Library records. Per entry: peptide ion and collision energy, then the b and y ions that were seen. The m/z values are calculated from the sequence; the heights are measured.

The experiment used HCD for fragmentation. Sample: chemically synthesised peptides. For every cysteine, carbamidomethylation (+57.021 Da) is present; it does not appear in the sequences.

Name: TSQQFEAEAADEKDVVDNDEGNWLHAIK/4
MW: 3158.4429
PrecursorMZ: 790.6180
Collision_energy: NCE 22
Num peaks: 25
147.113 311 y1
189.087 376 b2
260.197 123 y2
317.146 112 b3
331.234 214 y3
445.204 350 b4
468.293 111 y4
469.764 146 y8++
534.285 124 y9++
581.377 97 y5
592.273 124 b5
661.325 158 y17+++
723.347 93 y19+++
747.026 182 y20+++
755.868 123 y13++
767.456 119 y6
813.719 467 y22+++
856.733 650 y23+++
905.756 999 y24+++
926.963 138 y16++
938.521 207 y8
948.442 820 y25+++
991.128 255 y26+++
991.484 751 y17++
1120.035 142 y20++

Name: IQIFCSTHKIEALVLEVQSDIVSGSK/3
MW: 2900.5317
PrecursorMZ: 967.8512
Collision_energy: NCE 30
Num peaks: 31
147.113 60 y1
234.145 18 y2
242.150 999 b2
291.166 88 y3
355.234 293 b3
378.198 322 y4
477.267 218 y5
502.302 20 b4
558.287 17 b9++
590.351 152 y6
614.829 23 b10++
662.333 18 b5
679.350 78 b11++
680.870 14 y13++
705.378 122 y7
714.869 131 b12++
771.411 228 b13++
792.410 328 y8
820.945 170 b14++
920.468 373 y9
942.008 50 b16++
1019.537 405 y10
1115.567 36 b9
1148.579 385 y11
1156.601 23 b20++
1228.651 34 b10
1261.663 392 y12
1262.678 364 b22++
1357.693 56 b11
1360.732 128 y13
1544.853 24 y15

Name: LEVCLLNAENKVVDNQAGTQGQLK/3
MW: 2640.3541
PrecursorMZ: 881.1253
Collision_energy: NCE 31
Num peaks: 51
147.113 93 y1
243.134 999 b2
260.197 131 y2
342.202 206 b3
366.206 5 y7++
388.255 36 y3
445.277 265 y4
465.754 6 y9++
502.233 159 b4
522.775 7 y10++
573.336 97 y5
615.317 115 b5
642.834 14 b11++
674.383 90 y6
679.357 11 y13++
692.369 13 b12++
728.401 55 b6
731.405 410 y7
743.405 31 y14++
799.416 17 b14++
800.426 58 y15++
802.442 380 y8
842.444 20 b7
856.438 25 b15++
864.947 26 y16++
900.466 50 y17++
913.481 89 b8
920.467 13 b16++
930.500 63 y9
957.487 114 y18++
1014.029 112 y19++
1042.524 46 b9
1044.543 168 y10
1070.572 61 y20++
1150.587 76 y21++
1156.567 14 b10
1159.570 212 y11
1200.121 50 y22++
1258.639 183 y12
1264.642 11 y23++
1284.662 12 b11
1357.707 92 y13
1383.730 28 b12
1482.798 15 b13
1485.802 19 y14
1597.825 12 b14
1599.845 23 y15
1711.868 5 b15
1728.887 9 y16
1799.925 5 y17
1913.968 5 y18

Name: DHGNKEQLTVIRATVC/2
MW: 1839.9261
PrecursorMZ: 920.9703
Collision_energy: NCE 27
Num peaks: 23
179.048 167 y1
253.093 232 b2
310.115 72 b3
424.158 99 b4
552.253 63 b5
606.303 101 y5
681.295 45 b6
719.387 81 y6
766.417 39 y13++
782.416 117 b14++
794.927 170 y14++
818.455 81 y7
831.950 282 b15++
863.457 999 y15++
919.503 189 y8
922.438 63 b8
1032.587 100 y9
1122.554 35 b10
1160.646 120 y10
1289.688 190 y11
1417.783 49 y12
1531.826 39 y13
1588.848 93 y14

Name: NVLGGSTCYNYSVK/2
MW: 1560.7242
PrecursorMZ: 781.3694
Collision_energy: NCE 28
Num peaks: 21
147.113 174 y1
214.119 824 b2
246.181 29 y2
327.203 364 b3
333.213 115 y3
384.224 34 b4
467.210 11 y7++
496.277 78 y4
589.761 14 y10++
610.320 119 y5
618.272 45 y11++
674.814 366 y12++
724.348 14 y13++
773.383 207 y6
933.413 177 y7
1034.461 210 y8
1121.493 121 y9
1178.515 252 y10
1235.536 999 y11
1348.620 525 y12
1415.626 32 b13

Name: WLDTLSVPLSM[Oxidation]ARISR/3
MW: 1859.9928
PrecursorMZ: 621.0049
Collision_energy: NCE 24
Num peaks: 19
175.119 6 y1
300.171 201 b2
415.198 66 b3
418.724 2 y7++
475.266 4 y8++
516.245 51 b4
523.792 228 y9++
573.327 113 y10++
616.843 589 y11++
629.329 51 b5
673.385 183 y12++
716.361 7 b6
723.909 220 y13++
781.422 999 y14++
815.430 33 b7
837.964 145 y15++
843.948 2 b15++
1046.578 4 y9
1112.599 2 b10

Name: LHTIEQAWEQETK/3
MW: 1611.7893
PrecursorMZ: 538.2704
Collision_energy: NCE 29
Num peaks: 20
147.113 124 y1
248.160 189 y2
251.150 215 b2
297.666 80 b5++
352.198 164 b3
361.695 135 b6++
377.203 85 y3
397.214 79 b7++
410.695 202 y6++
446.214 39 y7++
465.282 106 b4
505.262 270 y4
594.325 373 b5
634.304 999 y5
722.383 384 b6
793.420 507 b7
820.384 902 y6
891.421 292 y7
979.500 41 b8
1108.542 22 b9

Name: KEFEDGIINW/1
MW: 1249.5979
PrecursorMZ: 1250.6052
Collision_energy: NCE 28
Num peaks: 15
205.097 12 y1
258.145 59 b2
319.140 69 y2
405.213 64 b3
432.224 48 y3
534.256 246 b4
602.330 24 y5
649.283 575 b5
706.304 144 b6
717.357 44 y6
819.388 999 b7
846.399 14 y7
932.472 860 b8
993.468 41 y8
1046.515 365 b9